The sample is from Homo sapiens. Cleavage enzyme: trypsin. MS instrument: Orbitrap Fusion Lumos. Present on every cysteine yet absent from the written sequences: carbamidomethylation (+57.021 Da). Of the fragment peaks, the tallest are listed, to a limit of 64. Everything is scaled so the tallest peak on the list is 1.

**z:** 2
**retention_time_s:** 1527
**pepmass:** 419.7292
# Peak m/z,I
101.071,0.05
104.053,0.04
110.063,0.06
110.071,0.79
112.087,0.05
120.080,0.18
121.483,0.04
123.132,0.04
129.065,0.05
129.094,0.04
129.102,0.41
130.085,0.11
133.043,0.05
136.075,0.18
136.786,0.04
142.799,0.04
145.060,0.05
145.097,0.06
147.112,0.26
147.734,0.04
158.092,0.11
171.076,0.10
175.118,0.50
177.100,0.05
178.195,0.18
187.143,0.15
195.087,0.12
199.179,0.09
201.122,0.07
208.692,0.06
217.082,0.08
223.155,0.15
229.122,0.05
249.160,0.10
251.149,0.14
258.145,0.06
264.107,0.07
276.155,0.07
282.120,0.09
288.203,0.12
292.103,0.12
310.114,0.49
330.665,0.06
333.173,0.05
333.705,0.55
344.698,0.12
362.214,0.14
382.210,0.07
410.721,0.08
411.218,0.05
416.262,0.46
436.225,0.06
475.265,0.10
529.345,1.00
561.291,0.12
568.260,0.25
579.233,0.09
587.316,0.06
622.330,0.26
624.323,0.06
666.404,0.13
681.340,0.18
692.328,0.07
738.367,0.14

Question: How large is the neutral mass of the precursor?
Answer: Neutral mass: 837.444 Da; formula: (m/z − 1.00728) × 2.

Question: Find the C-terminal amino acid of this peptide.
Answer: Arginine (R)

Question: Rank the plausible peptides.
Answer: DGHLQLR
ID confidence: almost certain, 99%
Could also be: none close

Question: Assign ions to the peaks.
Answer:
mz,ion
175.118,y(1)
288.203,y(2)
416.262,y(3)
529.345,y(4)
666.404,y(5)
333.705,y(5)(2+)
362.214,y(6)(2+)
310.114,b(3)
158.092,y(1)-NH3
292.103,b(3)-H2O
145.060,a(2)
282.120,a(3)
410.721,p-H2O(2+)
411.218,p-NH3(2+)
195.087,internal-GH
223.155,internal-HL-CO
251.149,internal-HL
101.071,imm(Q)
110.071,imm(H)
112.087,imm(R-NH3)

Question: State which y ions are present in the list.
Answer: y1, y2, y3, y4, y5 and y6.

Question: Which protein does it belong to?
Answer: Transmembrane prolyl 4-hydroxylase (P4HTM, Q9NXG6), residues 202 to 208.

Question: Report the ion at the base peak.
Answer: The peak at m/z 529.345 is assigned to y(4), which represents the last 4 residues (LQLR), charge 1+.

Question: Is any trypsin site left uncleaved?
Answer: There are none.